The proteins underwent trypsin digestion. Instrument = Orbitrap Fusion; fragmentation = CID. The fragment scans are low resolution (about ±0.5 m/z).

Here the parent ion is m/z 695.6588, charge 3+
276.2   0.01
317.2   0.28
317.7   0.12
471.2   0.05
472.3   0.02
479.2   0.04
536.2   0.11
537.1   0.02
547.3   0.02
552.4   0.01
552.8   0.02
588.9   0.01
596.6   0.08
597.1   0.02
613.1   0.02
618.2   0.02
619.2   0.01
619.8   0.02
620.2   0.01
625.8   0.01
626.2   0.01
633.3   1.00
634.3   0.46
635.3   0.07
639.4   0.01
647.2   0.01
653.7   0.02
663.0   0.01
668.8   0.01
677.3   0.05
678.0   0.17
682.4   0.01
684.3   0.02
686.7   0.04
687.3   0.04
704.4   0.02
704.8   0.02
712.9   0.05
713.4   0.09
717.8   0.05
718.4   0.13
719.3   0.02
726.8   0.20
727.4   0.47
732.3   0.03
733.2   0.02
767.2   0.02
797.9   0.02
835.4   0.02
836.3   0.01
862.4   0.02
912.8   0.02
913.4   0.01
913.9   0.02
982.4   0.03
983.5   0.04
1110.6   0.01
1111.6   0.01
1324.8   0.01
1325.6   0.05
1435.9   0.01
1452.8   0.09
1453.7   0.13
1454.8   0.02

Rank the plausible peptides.
AGSFETELFKQDVPGGC[+57.0215]SR
Reliability: almost certain

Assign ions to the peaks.
633.3 y6
634.3 y6 M+1
317.2 y6++
726.8 b13++
536.2 y5
1452.8 b13
677.3 b12++
717.8 b13-H2O++
479.2 y4
982.4 b9
732.3 y7
704.4 b7-H2O
537.1 y5 M+1
733.2 y7 M+1
1110.6 b10
1111.6 b10 M+1

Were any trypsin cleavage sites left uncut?
The number of missed sites is 1: after K10.